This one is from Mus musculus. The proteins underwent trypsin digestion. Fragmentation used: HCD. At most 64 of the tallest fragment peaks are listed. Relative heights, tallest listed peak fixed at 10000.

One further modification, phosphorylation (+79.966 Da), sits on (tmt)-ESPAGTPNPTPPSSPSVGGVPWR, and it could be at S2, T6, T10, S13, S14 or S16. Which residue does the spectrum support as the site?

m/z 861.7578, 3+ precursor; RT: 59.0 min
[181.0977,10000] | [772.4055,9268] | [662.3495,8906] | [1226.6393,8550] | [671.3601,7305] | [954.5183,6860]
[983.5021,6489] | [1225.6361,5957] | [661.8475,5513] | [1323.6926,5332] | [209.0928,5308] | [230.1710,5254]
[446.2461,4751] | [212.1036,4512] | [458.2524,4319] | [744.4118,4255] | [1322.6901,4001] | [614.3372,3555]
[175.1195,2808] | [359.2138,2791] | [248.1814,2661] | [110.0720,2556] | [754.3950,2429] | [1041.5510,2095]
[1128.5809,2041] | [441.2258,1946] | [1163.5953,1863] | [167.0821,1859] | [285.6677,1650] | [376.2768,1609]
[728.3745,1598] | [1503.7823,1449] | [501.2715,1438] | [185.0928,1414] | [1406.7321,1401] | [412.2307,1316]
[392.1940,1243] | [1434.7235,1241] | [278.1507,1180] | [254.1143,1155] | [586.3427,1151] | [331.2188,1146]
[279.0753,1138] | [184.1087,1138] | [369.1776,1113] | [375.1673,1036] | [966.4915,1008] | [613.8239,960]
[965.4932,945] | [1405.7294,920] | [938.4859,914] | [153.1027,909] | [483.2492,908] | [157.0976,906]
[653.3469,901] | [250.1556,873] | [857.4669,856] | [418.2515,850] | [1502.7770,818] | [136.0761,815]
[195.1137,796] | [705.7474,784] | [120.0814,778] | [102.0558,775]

T10 is the site: (tmt)-ESPAGTPNPT(ph)PPSSPSVGGVPWR. The site that agrees with y13^2+ at 661.8475, y12 at 1225.6361 and y13 at 1322.6901 is T10 and not S13. b6 at 772.4055 and b8 at 983.5021 can be matched with the modification on T10, but not with it on T6. y13^2+ at 661.8475, y12 at 1225.6361 and y13 at 1322.6901: consistent with T10, not with S14.

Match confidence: 95%
Interpreted peaks:
  102.06 imm. E
  157.10 VG internal
  167.08 SP-H2O internal
  175.12 y1
  184.11 PN-CO internal
  185.09 SP internal
  195.11 PP internal
  212.10 PN internal
  230.17 tag ion
  279.08 PT(ph) internal
  331.22 a1
  359.21 b1
  369.18 PPSS internal
  418.25 a2
  441.23 y3-NH3
  446.25 b2
  458.25 y3
  586.34 a4
  614.34 b4
  653.35 b5-H2O
  661.85 y13^2+
  662.35 y13^2+ M+1
  671.36 b5
  744.41 a6
  754.40 b6-H2O
  772.41 b6
  857.47 y8
  954.52 y9
  965.49 b8-H2O
  966.49 b8-H2O M+1
  983.50 b8
  1041.55 y10
  1128.58 y11
  1163.60 b10-H3PO4
  1225.64 y12
  1226.64 y12 M+1
  1322.69 y13
  1323.69 y13 M+1
  1405.73 y14-H3PO4
  1406.73 y14-H3PO4 M+1
  1502.78 y15-H3PO4
  1503.78 y15-H3PO4 M+1